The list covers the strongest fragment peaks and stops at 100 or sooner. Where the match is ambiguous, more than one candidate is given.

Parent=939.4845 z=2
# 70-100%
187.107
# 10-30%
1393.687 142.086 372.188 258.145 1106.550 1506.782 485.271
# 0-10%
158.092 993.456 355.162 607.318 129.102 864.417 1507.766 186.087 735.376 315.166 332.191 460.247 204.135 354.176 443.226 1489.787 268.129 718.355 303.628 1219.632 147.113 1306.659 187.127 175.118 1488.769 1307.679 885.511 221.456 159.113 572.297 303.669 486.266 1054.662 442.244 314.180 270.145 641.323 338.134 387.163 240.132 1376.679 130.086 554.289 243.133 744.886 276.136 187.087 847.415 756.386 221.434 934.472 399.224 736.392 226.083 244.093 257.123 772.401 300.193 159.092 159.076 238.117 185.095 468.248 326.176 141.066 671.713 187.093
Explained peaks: 147.11 (y1 +K) | 204.14 (y2 +G) | 332.19 (y3 +Q) | 460.25 (y4 +Q) | 607.32 (y5 +F) | 735.38 (y6 +Q) | 864.42 (y7 +E) | 993.46 (y8 +E) | 1106.55 (y9 +L) | 1219.63 (y10 +L) | 1306.66 (y11 +S) | 1393.69 (y12 +S) | 1506.78 (y13 +I) | 186.09 (b2 +NA) | 372.19 (b3 +K[Carboxymethyl]) | 485.27 (b4 +I) | 572.30 (b5 +S) | 885.51 (b8 +SLL) | 129.10 (y1-H2O) | 130.09 (y1-NH3) | 187.11 (y2-NH3) | 314.18 (y3-H2O) | 315.17 (y3-NH3) | 443.23 (y4-NH3) | 718.36 (y6-NH3) | 1376.68 (y12-NH3) | 1488.77 (y13-H2O) | 744.89 (y13-H2O^2+) | 354.18 (b3-H2O) | 355.16 (b3-NH3) | 468.25 (b4-NH3) | 554.29 (b5-H2O) | 641.32 (b6-H2O) | 158.09 (a2) | 243.13 (int LE) | 257.12 (int QQ) | 258.15 (int AK[Carboxymethyl]) | 276.14 (int QF) | 300.19 (int K[Carboxymethyl]I)
Putative peptide: NAK[Carboxymethyl]ISSLLEEQFQQGK
Assignment confidence: 70%
Other candidates: n/a
Observed mass: 1876.954 Da

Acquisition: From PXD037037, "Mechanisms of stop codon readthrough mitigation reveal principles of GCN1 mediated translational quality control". Species in the dataset: Caenorhabditis elegans and Homo sapiens. Protease: trypsin. Spectra were acquired by HCD fragmentation; the instrument was Q Exactive HF.